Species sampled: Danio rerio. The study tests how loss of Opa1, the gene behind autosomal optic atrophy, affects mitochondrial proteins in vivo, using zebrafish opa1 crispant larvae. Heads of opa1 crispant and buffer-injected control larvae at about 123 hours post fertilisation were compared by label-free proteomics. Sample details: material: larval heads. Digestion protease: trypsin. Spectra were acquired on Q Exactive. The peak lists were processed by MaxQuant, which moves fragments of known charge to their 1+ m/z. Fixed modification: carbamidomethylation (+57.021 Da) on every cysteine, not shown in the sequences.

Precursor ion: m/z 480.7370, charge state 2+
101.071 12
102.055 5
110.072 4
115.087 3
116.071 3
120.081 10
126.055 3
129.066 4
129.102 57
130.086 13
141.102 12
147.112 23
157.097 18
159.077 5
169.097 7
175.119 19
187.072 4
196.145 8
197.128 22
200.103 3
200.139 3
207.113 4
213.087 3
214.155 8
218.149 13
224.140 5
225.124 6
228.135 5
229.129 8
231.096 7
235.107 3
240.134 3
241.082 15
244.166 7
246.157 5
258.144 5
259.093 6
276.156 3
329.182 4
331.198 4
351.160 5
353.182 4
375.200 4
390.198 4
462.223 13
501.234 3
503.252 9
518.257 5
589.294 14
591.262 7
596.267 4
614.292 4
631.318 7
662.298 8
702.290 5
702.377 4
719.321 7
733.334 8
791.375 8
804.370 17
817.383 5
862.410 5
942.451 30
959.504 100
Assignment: QLQEDEAK, fairly confident
Elemental formula: C39H65N11O17; Precursor mass error: +3.6 ppm; Precursor neutral mass: 959.459 Da
Annotation:
101.071  a1
102.055  immonium E
129.102  y1-H2O
130.086  y1-NH3
147.112  y1
200.139  y2-H2O
214.155  a2
218.149  y2
224.140  b2-H2O
225.124  b2-NH3
329.182  y3-H2O
351.160  y6-H2O++
353.182  b3-NH3
462.223  y4
591.262  y5
596.267  b5-H2O
702.290  y6-NH3
719.321  y6
Probably co-isolated: GVAATDDSPK/2 at m/z 480.74, with b2 157.097, b3 228.135, y2 244.166, y3 331.198, y6 662.298, y7 733.334, y8 804.370